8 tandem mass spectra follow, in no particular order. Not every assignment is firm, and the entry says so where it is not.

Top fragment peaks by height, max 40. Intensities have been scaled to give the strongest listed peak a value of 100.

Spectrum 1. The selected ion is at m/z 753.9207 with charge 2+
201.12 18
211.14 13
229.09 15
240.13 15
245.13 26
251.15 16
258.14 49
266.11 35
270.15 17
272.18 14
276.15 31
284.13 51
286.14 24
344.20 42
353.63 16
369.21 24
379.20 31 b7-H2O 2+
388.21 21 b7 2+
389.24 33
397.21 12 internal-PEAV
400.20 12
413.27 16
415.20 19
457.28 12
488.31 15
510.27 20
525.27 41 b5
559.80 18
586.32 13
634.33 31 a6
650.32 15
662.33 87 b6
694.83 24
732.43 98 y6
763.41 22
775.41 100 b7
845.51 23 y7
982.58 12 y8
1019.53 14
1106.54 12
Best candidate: QPEAVHLLDMILK
Reliability: favoured

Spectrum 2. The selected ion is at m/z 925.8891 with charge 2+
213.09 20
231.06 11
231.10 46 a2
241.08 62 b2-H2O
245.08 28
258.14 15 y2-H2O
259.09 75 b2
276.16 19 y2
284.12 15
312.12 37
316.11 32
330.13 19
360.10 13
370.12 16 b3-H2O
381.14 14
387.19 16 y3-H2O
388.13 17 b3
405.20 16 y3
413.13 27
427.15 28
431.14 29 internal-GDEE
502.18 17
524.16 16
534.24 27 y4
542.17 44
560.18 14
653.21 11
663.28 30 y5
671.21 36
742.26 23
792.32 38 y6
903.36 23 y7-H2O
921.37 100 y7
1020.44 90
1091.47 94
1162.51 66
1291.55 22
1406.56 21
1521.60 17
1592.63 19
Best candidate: EEEKNKGDEEEEEEK
Reliability: probable
Backbone bonds with an ion: 8 of 14; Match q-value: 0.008; Protein match: Calnexin (Canx, P35565); Protein's organism: Rattus norvegicus

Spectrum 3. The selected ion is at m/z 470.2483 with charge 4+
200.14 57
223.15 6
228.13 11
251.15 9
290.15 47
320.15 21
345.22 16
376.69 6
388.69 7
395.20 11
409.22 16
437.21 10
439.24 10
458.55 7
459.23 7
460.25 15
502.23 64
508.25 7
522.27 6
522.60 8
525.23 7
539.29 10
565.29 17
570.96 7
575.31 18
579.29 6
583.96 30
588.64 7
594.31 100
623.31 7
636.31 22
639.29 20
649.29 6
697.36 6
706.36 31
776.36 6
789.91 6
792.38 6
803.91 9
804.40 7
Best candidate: no reliable match

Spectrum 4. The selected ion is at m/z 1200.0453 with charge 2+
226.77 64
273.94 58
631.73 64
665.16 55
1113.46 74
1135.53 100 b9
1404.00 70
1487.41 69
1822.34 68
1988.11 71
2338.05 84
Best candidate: EVDHM(+15.99)TRHLEESERAMQER
Reliability: outside chance
Also possible: EVDHMTRHLEESERAM(+15.99)QER (outside chance)
The peaks do not settle the modification site.

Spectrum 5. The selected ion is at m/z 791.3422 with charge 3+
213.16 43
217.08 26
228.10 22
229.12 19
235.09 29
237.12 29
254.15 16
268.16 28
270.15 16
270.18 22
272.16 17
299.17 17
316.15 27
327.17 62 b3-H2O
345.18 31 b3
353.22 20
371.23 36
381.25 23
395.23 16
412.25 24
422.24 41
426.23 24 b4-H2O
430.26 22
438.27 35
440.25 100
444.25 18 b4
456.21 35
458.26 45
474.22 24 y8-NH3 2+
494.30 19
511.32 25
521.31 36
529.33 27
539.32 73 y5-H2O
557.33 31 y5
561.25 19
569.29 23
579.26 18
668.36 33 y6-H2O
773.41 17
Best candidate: EKSVDGSESEASDSDYEEALPK
Reliability: uncertain

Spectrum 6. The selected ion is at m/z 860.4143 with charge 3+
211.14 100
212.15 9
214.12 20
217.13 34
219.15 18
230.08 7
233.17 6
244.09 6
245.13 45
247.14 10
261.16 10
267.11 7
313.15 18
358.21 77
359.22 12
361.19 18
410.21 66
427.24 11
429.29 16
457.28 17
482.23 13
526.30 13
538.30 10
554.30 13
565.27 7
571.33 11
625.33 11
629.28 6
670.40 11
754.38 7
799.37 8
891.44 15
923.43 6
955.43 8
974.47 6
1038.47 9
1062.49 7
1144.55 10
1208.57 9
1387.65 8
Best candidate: no peptide assigned

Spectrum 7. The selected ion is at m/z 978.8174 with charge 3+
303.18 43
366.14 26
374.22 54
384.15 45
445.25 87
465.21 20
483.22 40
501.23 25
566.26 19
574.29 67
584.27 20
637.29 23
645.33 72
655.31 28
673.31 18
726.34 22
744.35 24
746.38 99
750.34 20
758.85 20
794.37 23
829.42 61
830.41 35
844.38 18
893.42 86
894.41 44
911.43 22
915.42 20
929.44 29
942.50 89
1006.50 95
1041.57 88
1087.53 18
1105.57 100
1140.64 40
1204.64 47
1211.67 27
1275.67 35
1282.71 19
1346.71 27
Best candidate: not identified

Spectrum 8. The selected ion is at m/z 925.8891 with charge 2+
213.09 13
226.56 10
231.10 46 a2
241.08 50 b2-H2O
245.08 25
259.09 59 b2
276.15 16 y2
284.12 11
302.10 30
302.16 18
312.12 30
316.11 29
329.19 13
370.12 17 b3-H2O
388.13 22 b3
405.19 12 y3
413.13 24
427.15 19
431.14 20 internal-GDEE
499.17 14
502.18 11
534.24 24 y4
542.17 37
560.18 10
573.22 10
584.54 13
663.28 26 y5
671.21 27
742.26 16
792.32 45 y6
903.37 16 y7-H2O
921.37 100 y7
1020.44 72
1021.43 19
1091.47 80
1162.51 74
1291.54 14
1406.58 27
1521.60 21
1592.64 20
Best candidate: EEEKNKGDEEEEEEK
Reliability: probable
Backbone bonds with an ion: 8 of 14; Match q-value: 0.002; Protein match: Calnexin (Canx, P35565); Protein's organism: Rattus norvegicus

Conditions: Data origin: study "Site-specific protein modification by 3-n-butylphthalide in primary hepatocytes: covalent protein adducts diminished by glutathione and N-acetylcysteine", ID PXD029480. Source species: Rattus norvegicus. Enzyme: trypsin. What were the spectra measured on? Q Exactive HF-X.